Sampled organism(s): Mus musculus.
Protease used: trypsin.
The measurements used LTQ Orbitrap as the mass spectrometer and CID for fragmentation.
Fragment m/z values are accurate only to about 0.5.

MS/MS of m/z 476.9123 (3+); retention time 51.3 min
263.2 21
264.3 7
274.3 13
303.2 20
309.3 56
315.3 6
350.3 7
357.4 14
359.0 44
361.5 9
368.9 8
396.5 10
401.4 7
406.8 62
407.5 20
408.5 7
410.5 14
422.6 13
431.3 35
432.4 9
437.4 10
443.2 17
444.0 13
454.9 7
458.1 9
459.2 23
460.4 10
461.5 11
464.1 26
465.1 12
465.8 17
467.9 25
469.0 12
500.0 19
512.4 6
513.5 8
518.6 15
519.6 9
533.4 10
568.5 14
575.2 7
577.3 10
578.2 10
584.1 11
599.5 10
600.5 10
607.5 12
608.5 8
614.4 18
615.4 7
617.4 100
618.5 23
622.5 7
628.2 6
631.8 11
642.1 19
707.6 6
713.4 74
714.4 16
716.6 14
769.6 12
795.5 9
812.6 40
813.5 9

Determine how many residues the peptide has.
Residue count: 11.

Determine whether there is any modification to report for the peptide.
No reportable modification.

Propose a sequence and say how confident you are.
  NQELEVVWQQR, 95%

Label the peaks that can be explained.
y2 303.2, y3 431.3, y4 617.4, y4^2 309.3, y5 716.6, y5^2 359.0, b5 614.4, b6 713.4, b6^2 357.4, b7 812.6, b7^2 406.8, b8^2 500.0, b10^2 628.2, y3 13C 432.4, b5 13C 615.4, y4 13C 618.5, b6 13C 714.4, b7 13C 813.5

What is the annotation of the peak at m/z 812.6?
The ion at m/z 812.6 is b7, corresponding to the first 7 residues (NQELEVV), charge 1+.

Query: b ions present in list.
b5, b6, b7, b8 and b10.